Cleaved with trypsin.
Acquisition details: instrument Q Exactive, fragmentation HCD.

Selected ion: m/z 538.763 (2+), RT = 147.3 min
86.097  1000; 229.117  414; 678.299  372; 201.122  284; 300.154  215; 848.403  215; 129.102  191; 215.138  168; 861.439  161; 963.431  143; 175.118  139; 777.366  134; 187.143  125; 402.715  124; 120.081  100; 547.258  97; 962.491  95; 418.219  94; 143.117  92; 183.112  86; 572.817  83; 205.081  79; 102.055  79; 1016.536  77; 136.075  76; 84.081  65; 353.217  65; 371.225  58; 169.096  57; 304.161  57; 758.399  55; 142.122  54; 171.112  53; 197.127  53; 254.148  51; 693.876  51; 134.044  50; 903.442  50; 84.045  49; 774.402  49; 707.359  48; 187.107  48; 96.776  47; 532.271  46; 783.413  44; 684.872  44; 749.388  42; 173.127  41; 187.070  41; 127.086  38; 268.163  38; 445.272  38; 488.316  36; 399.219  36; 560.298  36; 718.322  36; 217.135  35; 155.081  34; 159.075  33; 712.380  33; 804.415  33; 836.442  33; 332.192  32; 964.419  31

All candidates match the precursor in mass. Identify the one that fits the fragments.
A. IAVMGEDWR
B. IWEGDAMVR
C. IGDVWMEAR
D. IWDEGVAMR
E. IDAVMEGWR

The answer is E. Matching the b and y ions to the spectrum gives 2 for A, 3 for B, 3 for C, 3 for D and 10 for E.

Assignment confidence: firm, 99%
Assignments:
84.045 immonium E-H2O
86.097 immonium L/I
102.055 immonium E
143.117 internal AV-CO
159.075 internal DA-CO
171.112 internal AV
175.118 y1
187.070 internal DA
201.122 a2
229.117 b2
300.154 b3
371.225 a4
399.219 b4
418.219 y3
547.258 y4
678.299 y5
777.366 y6
848.403 y7
963.431 y8
Likely also present: VEEIKLENGDISLR/3 at m/z 538.96, with y4 488.316, y7 774.402, y8 903.442, y9 1016.536